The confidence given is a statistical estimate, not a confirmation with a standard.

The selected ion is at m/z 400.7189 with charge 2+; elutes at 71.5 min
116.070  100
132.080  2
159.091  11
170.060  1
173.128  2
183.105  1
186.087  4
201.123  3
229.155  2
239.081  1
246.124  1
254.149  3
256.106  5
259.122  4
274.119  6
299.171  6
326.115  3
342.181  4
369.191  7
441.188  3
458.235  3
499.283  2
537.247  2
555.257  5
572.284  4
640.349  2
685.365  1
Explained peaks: 116.07 -> y1, 229.16 -> y2, 274.12 -> b2, 458.24 -> b4, 572.28 -> b5, 685.37 -> b6, 256.11 -> b2-H2O, 369.19 -> b3-H2O, 555.26 -> b5-NH3, 246.12 -> a2, 173.13 -> int(SI-CO), 186.09 -> int(AN), 201.12 -> int(SI), 299.17 -> int(IAN), 159.09 -> W immonium
Best candidate: WSIANIP
Estimated confidence: probable, 95%
Not ruled out: none in contention
Mods: none
Elemental formula: C38H57N9O10
Calculated monoisotopic mass: 799.4228 Da
Precursor error: +0.5 ppm
Cleavages seen: 4 of 6
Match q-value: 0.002
Neutral mass: 799.423 Da
Order not shown by the fragments: W1-S2, I3-A4

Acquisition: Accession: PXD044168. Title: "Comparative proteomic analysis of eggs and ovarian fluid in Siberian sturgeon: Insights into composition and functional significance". The sample was taken from Acipenser baerii. The peptides result from digestion with trypsin. Measured on Orbitrap Exploris 480.